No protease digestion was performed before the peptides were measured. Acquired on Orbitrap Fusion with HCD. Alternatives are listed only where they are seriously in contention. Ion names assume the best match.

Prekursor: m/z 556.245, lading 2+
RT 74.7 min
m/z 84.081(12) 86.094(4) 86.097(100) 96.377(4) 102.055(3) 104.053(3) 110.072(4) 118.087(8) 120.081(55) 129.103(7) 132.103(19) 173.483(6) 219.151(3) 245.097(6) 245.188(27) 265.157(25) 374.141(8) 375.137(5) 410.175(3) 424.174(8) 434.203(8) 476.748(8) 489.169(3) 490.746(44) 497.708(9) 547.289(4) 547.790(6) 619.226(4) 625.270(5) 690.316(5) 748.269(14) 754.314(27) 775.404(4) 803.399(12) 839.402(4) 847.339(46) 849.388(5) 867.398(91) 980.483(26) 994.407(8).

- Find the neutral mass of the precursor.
  1110.475 Da [(m/z − 1.00728) × 2].

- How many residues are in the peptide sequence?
  9 residues long.

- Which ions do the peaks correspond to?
    118.087 y1+
  265.157 y2+
  375.137 b3+
  619.226 b5+
  748.269 b6+
  847.339 b7+
  994.407 b8+
  374.141 internal-PM(ox)E
  489.169 internal-DPM(ox)E
  102.055 immonium E
  104.053 immonium M
  120.081 immonium F

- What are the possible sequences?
  MQDPM(ox)EVFV (98%)
Probably co-isolated: KM(ox)FSDEILL [z=2] - y1+ 132.103, y2+ 245.188, b5+ 625.270, b6+ 754.314, b7+ 867.398, b8+ 980.483